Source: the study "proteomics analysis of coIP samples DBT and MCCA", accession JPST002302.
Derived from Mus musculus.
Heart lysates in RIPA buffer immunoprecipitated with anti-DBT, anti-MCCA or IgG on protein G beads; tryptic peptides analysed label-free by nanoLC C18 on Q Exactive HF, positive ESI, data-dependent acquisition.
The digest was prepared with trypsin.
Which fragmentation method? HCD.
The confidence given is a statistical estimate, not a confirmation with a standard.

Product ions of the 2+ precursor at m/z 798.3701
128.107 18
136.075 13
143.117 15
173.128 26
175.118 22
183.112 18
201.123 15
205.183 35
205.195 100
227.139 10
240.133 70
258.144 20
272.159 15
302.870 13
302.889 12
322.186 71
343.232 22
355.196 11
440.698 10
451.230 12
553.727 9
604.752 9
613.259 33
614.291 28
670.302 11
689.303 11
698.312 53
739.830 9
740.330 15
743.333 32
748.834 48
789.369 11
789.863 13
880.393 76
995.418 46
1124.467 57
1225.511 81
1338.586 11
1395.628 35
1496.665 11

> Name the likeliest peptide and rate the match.
VTGLTEDHEYEFR
Conf.: confident, 99%

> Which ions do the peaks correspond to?
Imm-Y at 136.075, a2 at 173.128, y1 at 175.118, b2-H2O at 183.112, b2 at 201.123, b3-H2O at 240.133, b3 at 258.144, int. TGL at 272.159, y2 at 322.186, y6^2+ at 440.698, y3 at 451.230, y8-H2O^2+ at 553.727, y9^2+ at 613.259, y4 at 614.291, y11-H2O^2+ at 689.303, y11^2+ at 698.312, y12-H2O^2+ at 739.830, y12-H2O^2+ isotope at 740.330, y5 at 743.333, y12^2+ at 748.834, prec-H2O^2+ at 789.369, prec-NH3^2+ at 789.863, y6 at 880.393, y7 at 995.418, y8 at 1124.467, y9 at 1225.511, y10 at 1338.586, y12 at 1496.665

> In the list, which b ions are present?
b2 and b3.

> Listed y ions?
y1, y2, y3, y4, y5, y6, y7, y8, y9, y10, y11 and y12.

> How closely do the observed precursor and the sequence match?
The m/z calculates to 798.3705, so the error is -0.4 ppm.

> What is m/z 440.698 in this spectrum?
The signal at m/z 440.698 is annotated y6^2+: the last 6 residues (HEYEFR), charge 2+.